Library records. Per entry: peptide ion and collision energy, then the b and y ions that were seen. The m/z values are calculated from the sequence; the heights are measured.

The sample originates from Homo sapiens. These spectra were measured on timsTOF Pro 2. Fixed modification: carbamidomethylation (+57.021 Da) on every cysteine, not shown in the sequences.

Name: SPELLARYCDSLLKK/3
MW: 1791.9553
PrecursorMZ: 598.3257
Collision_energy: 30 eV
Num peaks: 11
384.224 62 b7^2
427.219 45 b4
591.819 40 y9^2
603.285 53 b10^2
627.337 100 y10^2
683.879 53 y11^2
740.421 36 y12^2
804.943 54 y13^2
853.469 61 y14^2
930.504 15 b8
1026.529 27 y8

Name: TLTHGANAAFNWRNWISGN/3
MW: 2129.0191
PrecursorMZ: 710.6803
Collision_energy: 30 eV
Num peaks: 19
277.114 86 y3
390.198 32 y4
453.246 44 b4
516.754 60 y8^2
549.770 88 b11^2
576.278 32 y5
690.321 57 y6
695.347 68 b7
720.860 32 b13^2
766.384 91 b8
837.421 81 b9
846.422 72 y7
870.921 61 b15^2
927.463 81 b16^2
970.979 98 b17^2
984.490 48 b10
999.490 100 b18^2
1098.533 41 b11
1364.649 57 y11

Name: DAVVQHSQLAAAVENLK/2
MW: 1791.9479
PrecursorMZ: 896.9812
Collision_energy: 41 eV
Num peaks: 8
260.197 100 y2
374.240 38 y3
385.208 43 b4
503.282 80 y4
673.388 55 y6
1049.537 6 b10
1143.637 19 y11
1290.680 60 b13

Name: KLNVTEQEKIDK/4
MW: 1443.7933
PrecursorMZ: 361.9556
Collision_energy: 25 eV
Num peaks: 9
356.229 75 b3
375.224 51 y3
380.714 100 y6^2
455.298 51 b4
503.319 88 y4
632.361 26 y5
685.388 25 b6
760.420 39 y6
889.463 31 y7

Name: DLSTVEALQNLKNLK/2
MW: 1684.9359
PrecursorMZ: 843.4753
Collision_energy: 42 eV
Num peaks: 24
229.118 32 b2
316.150 35 b3
374.240 97 y3
417.198 62 b4
502.335 100 y4
516.266 90 b5
615.419 35 y5
645.309 26 b6
716.346 39 b7
729.462 44 y6
829.430 66 b8
857.520 50 y7
957.489 12 b9
970.604 50 y8
1041.641 93 y9
1071.532 27 b10
1170.684 60 y10
1184.616 4 b11
1269.753 31 y11
1312.711 35 b12
1370.800 29 y12
1426.754 22 b13
1457.832 20 y13
1539.838 35 b14

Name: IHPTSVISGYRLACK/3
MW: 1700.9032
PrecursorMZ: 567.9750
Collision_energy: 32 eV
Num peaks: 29
251.150 30 b2
307.143 26 y2
348.203 13 b3
378.181 11 y3
405.718 21 y6^2
434.229 20 y7^2
449.251 15 b4
477.745 15 y8^2
491.265 22 y4
528.280 30 b10^2
534.287 26 y9^2
536.283 25 b5
583.821 16 y10^2
606.330 13 b11^2
627.337 56 y11^2
635.351 16 b6
647.366 21 y5
677.861 61 y12^2
698.391 11 b13^2
726.387 13 y13^2
794.917 25 y14^2
810.429 10 y6
835.467 18 b8
867.451 71 y7
954.483 100 y8
1067.567 51 y9
1166.635 27 y10
1253.667 27 y11
1354.715 9 y12

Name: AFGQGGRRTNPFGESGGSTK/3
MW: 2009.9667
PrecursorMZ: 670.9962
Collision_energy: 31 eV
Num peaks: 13
404.193 58 b4
483.730 62 y10^2
536.267 38 y6
665.310 89 y7
669.326 58 y13^2
674.337 94 b7
738.361 100 b14^2
810.387 46 b16^2
838.898 19 b17^2
868.427 68 y17^2
882.414 66 b18^2
932.938 71 b19^2
966.453 62 y10

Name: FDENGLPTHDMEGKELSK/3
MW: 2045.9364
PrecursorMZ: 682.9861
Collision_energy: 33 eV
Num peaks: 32
234.145 34 y2
263.103 67 b2
347.229 26 y3
392.145 35 b3
461.239 43 y8^2
476.271 39 y4
506.188 29 b4
518.753 48 y9^2
563.210 33 b5
563.744 38 b10^2
587.282 65 y10^2
604.366 34 y5
637.806 83 y11^2
661.388 35 y6
676.294 48 b6
686.332 74 y12^2
742.874 51 y13^2
771.385 34 y14^2
786.343 38 b14^2
790.430 47 y7
828.406 100 y15^2
892.928 55 y16^2
921.471 31 y8
950.441 58 y17^2
950.923 41 b17^2
1011.453 35 b9
1036.498 9 y9
1126.480 45 b10
1173.557 39 y10
1257.521 21 b11
1274.604 28 y11
1443.584 4 b13